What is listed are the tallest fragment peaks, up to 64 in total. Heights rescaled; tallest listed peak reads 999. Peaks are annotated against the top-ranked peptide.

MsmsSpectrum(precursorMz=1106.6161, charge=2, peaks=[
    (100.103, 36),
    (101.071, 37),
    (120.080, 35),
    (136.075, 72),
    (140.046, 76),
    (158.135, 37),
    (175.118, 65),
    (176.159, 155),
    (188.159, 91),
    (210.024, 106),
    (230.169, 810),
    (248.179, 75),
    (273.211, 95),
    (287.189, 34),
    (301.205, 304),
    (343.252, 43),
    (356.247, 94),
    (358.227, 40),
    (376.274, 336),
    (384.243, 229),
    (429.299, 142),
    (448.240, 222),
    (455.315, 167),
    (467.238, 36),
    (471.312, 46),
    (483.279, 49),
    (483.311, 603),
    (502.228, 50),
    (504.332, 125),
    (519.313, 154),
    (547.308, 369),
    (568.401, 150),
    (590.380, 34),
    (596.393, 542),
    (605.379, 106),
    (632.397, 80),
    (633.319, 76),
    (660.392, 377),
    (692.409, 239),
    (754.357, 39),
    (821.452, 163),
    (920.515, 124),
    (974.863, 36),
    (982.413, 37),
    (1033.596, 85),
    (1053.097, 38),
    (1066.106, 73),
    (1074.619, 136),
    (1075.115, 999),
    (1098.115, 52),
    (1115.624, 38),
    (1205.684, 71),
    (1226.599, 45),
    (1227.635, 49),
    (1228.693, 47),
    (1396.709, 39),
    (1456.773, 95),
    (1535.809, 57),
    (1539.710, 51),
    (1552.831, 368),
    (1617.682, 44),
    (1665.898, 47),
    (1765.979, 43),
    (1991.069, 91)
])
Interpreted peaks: 101.071 immonium Q | 136.075 immonium Y | 230.169 tag ion | 273.211 a1 | 301.205 b1 | 376.274 y1 | 384.243 b2-CH4SO | 448.240 b2 | 483.311 b3-CH4SO | 504.332 y2 | 519.313 a3 | 547.308 b3 | 596.393 b4-CH4SO | 605.379 y3 | 632.397 a4 | 633.319 int. PSYTAL | 660.392 b4 | 692.409 y4 | 821.452 y5 | 920.515 y6 | 1033.596 y7 | 1074.619 p-CH4SO 2+ | 1115.624 b9-CH4SO | 1205.684 y9 | 1535.809 y12-NH3 | 1552.831 y12
Best candidate: [TMT6plex]-AM[Oxidation]VIPSYTALVESTQK[TMT6plex], 99%
PTMs: a TMT 6/10/11-plex tag on the N-terminus, oxidation on M2 and a TMT 6/10/11-plex tag on K16
Formula: C93[13C]8H168N20[15N]2O30S
Calculated monoisotopic mass: 2211.2227 Da
Precursor error: -2.3 ppm
Share of listed intensity explained: 63%
Backbone bonds with an ion: 12 of 15
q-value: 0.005
From protein: PH domain-containing protein (NEMVEDRAFT_v1g239456, A7RMV2)
Position in protein: 153-168
Order taken from the database: P5-Y7, T8-A9

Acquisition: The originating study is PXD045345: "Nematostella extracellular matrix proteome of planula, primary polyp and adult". The sample was prepared from Nematostella vectensis. The sample: material: decellularized mesoglea (extracellular matrix). Enzymatic digestion was performed using trypsin. Spectra from Q Exactive.